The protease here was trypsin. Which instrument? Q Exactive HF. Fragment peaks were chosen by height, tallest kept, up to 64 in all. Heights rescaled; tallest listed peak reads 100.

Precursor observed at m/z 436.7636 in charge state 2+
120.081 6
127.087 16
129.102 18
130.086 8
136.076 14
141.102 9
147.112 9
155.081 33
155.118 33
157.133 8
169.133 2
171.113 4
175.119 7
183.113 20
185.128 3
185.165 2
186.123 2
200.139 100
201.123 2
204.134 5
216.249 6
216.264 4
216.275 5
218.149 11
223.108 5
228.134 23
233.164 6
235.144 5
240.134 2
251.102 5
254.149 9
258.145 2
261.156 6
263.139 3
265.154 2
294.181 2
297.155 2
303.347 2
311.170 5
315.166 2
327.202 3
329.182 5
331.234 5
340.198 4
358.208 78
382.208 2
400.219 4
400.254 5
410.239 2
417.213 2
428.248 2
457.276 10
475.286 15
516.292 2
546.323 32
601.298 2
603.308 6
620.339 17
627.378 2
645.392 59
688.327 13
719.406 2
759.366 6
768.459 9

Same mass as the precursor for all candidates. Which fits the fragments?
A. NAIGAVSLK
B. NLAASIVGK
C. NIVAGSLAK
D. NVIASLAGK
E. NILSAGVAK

Candidate C, NIVAGSLAK. b and y ions that find a matching peak: 1 for A, 4 for B, 8 for C, 5 for D and 5 for E.

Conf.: 99%
Peak labels: 129.102 y1-H2O; 130.086 y1-NH3; 147.112 y1; 157.133 int LA-CO; 171.113 int VA; 185.128 int LA; 200.139 a2; 201.123 y2-NH3; 218.149 y2; 228.134 b2; 240.134 int GSL-H2O; 258.145 int GSL; 265.154 y6-NH3++; 315.166 int VAGS; 327.202 b3; 329.182 int AGSL; 331.234 y3; 400.254 y4-H2O; 428.248 precursor-NH3++; 457.276 y5-H2O; 475.286 y5; 546.323 y6; 627.378 y7-H2O; 645.392 y7